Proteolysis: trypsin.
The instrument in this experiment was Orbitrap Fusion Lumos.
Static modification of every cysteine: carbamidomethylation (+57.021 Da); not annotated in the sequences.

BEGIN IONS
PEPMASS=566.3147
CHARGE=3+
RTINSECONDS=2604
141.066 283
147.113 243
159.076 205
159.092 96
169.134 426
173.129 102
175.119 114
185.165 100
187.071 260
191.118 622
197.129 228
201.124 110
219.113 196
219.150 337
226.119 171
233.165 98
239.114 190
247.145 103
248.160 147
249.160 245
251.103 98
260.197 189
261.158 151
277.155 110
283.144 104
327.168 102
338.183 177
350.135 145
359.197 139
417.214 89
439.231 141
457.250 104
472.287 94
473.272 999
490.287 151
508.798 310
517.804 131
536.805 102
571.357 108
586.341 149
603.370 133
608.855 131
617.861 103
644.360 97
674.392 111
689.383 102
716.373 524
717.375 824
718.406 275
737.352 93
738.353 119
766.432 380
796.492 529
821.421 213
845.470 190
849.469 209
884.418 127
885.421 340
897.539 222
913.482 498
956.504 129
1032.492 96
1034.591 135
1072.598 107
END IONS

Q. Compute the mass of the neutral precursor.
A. 1695.922 Da [(m/z − 1.00728) × 3].

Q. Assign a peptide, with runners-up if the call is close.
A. ADYITVHTPLIPQTK
Match probability: 99%

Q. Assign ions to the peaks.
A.
  147.11 y1
  159.08 a2
  187.07 b2
  248.16 y2
  327.17 internal-PQT
  338.18 internal-TVH
  350.14 b3
  439.23 internal-TVHT
  473.27 y4
  508.80 y9-H2O 2+
  517.80 y9 2+
  608.86 y11-H2O 2+
  617.86 y11 2+
  796.49 y7
  897.54 y8
  1034.59 y9